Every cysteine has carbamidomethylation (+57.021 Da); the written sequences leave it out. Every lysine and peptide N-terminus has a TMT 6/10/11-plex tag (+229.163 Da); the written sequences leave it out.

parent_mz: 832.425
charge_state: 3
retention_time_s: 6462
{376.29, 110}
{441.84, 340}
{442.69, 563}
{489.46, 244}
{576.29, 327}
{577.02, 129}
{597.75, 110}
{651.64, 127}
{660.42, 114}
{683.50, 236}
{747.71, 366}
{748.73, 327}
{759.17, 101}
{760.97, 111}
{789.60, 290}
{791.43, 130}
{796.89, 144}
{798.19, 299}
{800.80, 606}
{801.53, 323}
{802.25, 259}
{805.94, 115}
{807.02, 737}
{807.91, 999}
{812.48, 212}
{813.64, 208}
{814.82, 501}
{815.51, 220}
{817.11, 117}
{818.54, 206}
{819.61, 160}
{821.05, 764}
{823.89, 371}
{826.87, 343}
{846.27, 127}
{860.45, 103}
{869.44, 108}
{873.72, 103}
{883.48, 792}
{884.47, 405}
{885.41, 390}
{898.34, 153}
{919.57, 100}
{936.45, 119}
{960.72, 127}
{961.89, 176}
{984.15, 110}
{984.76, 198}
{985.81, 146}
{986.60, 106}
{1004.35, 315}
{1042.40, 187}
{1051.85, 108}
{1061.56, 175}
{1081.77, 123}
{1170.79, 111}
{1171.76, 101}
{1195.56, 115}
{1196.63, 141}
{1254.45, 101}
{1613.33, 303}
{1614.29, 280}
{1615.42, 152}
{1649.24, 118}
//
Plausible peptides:
1. AGSDGDIM[Oxidation]DSSTETPPISIK (0.90)
Modifications: oxidation on M8
Calculated mass: 2494.2514 Da
Share of listed intensity explained: 25%
Bond coverage: 6 of 19
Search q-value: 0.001
From protein: Capping protein, Arp2/3 and myosin-I linker protein 2 (Carmil2, Q3V3V9)
Residues: 1132-1151
Protein's organism: Mus musculus
Precursor neutral mass: 2494.253 Da
Ion assignments:
376.29,y1
489.46,y2
576.29,y3
597.75,b10++
651.64,y10++
807.02,b14++
846.27,b15-H2O++
883.48,y6
884.47,y6 isotope
960.72,b17++
984.76,y7
985.81,y7 isotope
1004.35,b18++
1196.63,y9-H2O

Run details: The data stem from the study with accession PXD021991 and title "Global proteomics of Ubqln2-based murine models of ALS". Species in the dataset: Homo sapiens and Mus musculus. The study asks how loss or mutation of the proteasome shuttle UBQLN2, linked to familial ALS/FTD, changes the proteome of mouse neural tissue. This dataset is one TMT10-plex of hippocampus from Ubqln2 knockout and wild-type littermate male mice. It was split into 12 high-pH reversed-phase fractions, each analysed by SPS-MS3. Recorded for this sample: material: hippocampus; tmt channels: Ubqln2 knockout and wild type littermates mixed; method: TMT10-plex SPS-MS3, Orbitrap Fusion; fraction: 11. Digestion protease: trypsin. Fragmentation was carried out by CID. MS2 resolution: low (0.5 m/z tolerance).